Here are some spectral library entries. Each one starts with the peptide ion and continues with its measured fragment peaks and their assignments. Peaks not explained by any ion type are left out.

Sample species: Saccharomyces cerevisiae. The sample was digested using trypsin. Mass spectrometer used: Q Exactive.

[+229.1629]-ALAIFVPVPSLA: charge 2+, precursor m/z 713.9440
120.081 21 Imm-F
157.098 17 int PS-28
167.082 26 int PS-18
169.134 15 int VP-28
173.129 8 int SL-28
185.093 30 int PS
197.129 12 int VP
201.124 10 int SL
203.140 10 y(2)
230.171 15 cleaved tag
280.167 17 int PSL-18
290.172 4 y(3)
298.177 8 int PSL
301.208 8 b(1)
387.225 31 y(4)
414.293 17 b(2)
485.330 51 b(3)
570.418 8 a(4)
598.414 71 b(4)
717.488 14 a(5)
745.482 100 b(5)
844.550 47 b(6)
Reliability: almost certain, 99%

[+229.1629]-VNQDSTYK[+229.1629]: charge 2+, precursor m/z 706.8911
136.076 2 Imm-Y
230.171 100 cleaved tag
243.109 3 int NQ
301.244 25 a(1)
329.239 25 b(1)
358.137 2 int NQD
376.276 26 y(1)
415.287 3 a(2)
443.282 16 b(2)
539.340 19 y(2)
543.346 5 a(3)
571.341 8 b(3)
640.388 10 y(3)
669.341 3 b(4)-17
686.368 35 b(4)
697.888 3 p-18^2
698.380 9 p-17^2
709.407 2 y(4)-18
727.420 34 y(4)
745.406 3 a(5)
773.400 12 b(5)
842.447 13 y(5)
846.453 6 a(6)
856.439 3 b(6)-18
874.448 12 b(6)
952.497 1 y(6)-18
953.480 3 y(6)-17
970.506 6 y(6)
1009.518 5 a(7)
1019.503 2 b(7)-18
1037.512 7 b(7)
1067.520 4 y(7)-17
1084.549 22 y(7)
Reliability: almost certain, 99%

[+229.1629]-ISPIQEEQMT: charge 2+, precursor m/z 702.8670
120.066 8 y(1)
230.171 100 cleaved tag
233.096 7 y(2)-18
240.099 19 int QE-18
241.083 26 int EE-18
251.106 10 y(2)
258.109 20 int QE
259.093 5 int EE
315.260 20 a(1)
343.255 43 b(1)
361.155 5 y(3)-18
412.277 8 b(2)-18
430.287 57 b(2)
509.331 4 b(3)-18
527.340 9 b(3)
612.429 29 a(4)
640.425 88 b(4)
740.489 16 a(5)
768.483 41 b(5)
869.531 8 a(6)
897.526 33 b(6)
998.577 8 a(7)
1026.571 24 b(7)
1126.637 5 a(8)
1154.629 5 b(8)
Reliability: almost certain, 99%

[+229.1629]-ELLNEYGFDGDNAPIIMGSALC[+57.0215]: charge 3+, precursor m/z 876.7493
120.081 65 Imm-F
133.043 21 Imm-C(cam)
136.076 57 Imm-Y
169.098 4 int AP
173.057 5 int DG
177.103 8 int GF-28
179.049 100 y(1)
183.150 44 int PI-28
185.129 4 int AL
186.088 4 int NA
198.088 12 int GSA-18
205.098 4 int GF
211.145 43 int PI
216.099 7 int GSA
230.171 20 cleaved tag
244.094 6 int NE
245.133 5 int IM
263.104 5 int FD
292.133 27 y(2)
320.125 7 int GFD
324.229 17 int PII
329.183 6 int GSAL
331.219 7 a(1)
358.137 9 int GDNA
359.214 21 b(1)
444.303 9 a(2)
472.298 30 b(2)
557.390 4 a(3)
585.383 30 b(3)
671.433 5 a(4)
699.425 46 b(4)
800.474 15 a(5)
828.468 71 b(5)
963.535 7 a(6)
991.530 24 b(6)
1048.555 32 b(7)
1195.624 6 b(8)
1310.654 6 b(9)
1482.689 4 b(11)
1667.776 4 b(13)
Reliability: almost certain, 99%